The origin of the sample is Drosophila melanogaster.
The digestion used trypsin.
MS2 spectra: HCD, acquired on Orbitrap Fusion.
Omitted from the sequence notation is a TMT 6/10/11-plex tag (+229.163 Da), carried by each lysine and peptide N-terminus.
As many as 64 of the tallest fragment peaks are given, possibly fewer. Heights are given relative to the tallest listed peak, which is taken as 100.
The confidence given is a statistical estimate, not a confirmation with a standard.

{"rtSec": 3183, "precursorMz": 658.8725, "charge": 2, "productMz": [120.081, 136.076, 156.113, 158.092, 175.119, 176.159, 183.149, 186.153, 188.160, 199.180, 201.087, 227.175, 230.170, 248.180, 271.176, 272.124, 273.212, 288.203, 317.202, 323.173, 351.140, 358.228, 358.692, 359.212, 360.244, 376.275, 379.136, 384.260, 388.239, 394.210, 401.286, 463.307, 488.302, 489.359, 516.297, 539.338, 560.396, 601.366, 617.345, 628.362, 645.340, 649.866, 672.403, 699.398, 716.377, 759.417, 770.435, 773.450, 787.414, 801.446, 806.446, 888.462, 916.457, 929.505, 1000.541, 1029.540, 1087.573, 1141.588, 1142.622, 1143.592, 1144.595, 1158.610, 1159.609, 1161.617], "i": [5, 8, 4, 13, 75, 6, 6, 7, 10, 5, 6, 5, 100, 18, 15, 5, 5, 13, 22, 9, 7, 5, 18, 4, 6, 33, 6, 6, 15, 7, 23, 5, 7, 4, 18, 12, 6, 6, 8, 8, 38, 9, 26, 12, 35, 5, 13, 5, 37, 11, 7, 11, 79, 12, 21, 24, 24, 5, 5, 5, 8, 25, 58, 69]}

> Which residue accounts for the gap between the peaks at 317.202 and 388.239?
Difference 71.037, in line with alanine (A) (residue mass 71.037).

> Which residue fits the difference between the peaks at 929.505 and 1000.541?
Measured gap 71.036 versus residue mass 71.037: a match to alanine (A).

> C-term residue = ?
Residue: arginine (R).

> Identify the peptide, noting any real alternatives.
{"SAQEAAELLR": 0.99}

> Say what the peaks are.
158.092 y1-NH3, 175.119 y1, 199.180 int. LL-CO, 201.087 int. EA, 227.175 int. LL, 230.170 tag ion, 271.176 y2-NH3, 272.124 int. EAA, 288.203 y2, 317.202 b1, 360.244 a2, 384.260 y3-NH3, 388.239 b2, 401.286 y3, 488.302 a3, 516.297 b3, 601.366 y5, 617.345 a4, 645.340 b4, 649.866 parent-H2O²⁺, 672.403 y6, 716.377 b5, 759.417 a6, 787.414 b6, 801.446 y7, 888.462 a7, 916.457 b7, 929.505 y8, 1000.541 y9, 1029.540 b8, 1142.622 b9

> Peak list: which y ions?
y1, y2, y3, y5, y6, y7, y8 and y9.

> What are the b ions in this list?
b1, b2, b3, b4, b5, b6, b7, b8 and b9.